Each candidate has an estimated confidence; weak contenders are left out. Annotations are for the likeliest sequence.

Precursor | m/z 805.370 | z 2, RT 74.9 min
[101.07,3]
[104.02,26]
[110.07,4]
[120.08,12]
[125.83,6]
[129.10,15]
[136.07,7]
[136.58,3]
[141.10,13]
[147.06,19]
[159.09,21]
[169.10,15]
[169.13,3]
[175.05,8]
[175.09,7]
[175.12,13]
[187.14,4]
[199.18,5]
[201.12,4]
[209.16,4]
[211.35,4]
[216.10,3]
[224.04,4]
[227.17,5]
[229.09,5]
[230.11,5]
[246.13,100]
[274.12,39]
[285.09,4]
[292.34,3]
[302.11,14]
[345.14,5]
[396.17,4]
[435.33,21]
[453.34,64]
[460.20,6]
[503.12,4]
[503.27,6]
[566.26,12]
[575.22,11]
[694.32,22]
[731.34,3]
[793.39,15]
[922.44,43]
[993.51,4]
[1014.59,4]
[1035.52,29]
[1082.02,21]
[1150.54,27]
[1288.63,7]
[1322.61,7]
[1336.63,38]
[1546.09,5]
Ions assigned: 175.12 [y1 +R]; 566.26 [y4 +NNY]; 694.32 [y5 +Q]; 793.39 [y6 +V]; 922.44 [y7 +E]; 1035.52 [y8 +I]; 1150.54 [y9 +D]; 1336.63 [y10 +W]; 274.12 [b2 +C[+71.0371]V]; 460.20 [b3 +W]; 575.22 [b4 +D]; 147.06 [a1]; 246.13 [a2]; 302.11 [int WD]; 101.07 [Q immonium]; 136.07 [Y immonium]; 159.09 [W immonium]
Peptide call: C[+71.0371]VWDIEVQNNYR
Confidence: 75%
Observed mass: 1608.725 Da

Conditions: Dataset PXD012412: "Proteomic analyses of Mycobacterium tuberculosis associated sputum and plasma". Species listed for the study: Mycobacterium tuberculosis and Homo sapiens. The digestion used trypsin. Fragmentation: HCD; instrument: Q Exactive.